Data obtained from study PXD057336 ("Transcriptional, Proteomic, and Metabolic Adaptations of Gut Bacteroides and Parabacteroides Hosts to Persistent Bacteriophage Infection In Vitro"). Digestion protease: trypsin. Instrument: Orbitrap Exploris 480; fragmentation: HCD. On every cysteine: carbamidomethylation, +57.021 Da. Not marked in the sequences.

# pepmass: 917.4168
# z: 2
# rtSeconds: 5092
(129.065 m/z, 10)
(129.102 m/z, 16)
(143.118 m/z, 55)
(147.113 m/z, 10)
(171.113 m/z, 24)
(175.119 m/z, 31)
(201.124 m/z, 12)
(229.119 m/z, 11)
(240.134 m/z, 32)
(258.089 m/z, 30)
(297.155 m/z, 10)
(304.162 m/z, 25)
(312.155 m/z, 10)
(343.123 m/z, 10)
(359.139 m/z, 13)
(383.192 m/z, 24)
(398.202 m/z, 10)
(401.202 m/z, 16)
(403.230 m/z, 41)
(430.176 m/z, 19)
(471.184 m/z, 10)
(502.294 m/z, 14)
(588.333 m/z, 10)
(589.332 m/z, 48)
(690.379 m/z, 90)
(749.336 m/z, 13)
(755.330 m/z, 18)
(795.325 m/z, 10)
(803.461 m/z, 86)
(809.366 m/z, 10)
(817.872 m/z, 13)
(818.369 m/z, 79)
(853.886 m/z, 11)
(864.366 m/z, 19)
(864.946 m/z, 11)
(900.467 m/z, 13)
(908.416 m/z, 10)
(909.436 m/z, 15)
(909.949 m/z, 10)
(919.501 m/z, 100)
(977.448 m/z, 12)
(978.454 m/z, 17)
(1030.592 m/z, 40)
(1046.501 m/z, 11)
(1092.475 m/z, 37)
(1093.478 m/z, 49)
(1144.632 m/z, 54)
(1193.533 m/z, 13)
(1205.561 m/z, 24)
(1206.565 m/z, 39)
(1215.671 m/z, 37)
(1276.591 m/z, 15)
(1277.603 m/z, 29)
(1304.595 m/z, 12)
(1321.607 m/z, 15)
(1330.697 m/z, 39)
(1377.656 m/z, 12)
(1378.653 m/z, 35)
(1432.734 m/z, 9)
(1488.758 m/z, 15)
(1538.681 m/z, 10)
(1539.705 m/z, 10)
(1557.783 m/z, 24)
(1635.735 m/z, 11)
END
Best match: GAAPCTAIDIDEWCVR [90%]
Modifications: only the fixed ones
Calculated monoisotopic mass: 1832.8186 Da
Precursor mass error: +0.3 ppm
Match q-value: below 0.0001
Species: Bacteroides intestinalis
Order taken from the database: G1-A2, E12-V15
What each peak is: 175.119 (y1), 749.336 (y5), 864.366 (y6), 977.448 (y7), 1092.475 (y8), 1205.561 (y9), 1276.591 (y10), 1377.656 (y11), 817.872 (y13²⁺), 129.065 (b2), 297.155 (b4), 908.416 (precursor-H2O²⁺), 1093.478 (y8+i)
Further peaks fit a co-eluting peptide: DITALQM[Oxidation]EEAEAEQLK [z=2] - 147.113 (y1), 229.119 (b2), 401.202 (b4), 588.333 (y5), 1046.501 (y9), 1193.533 (y10)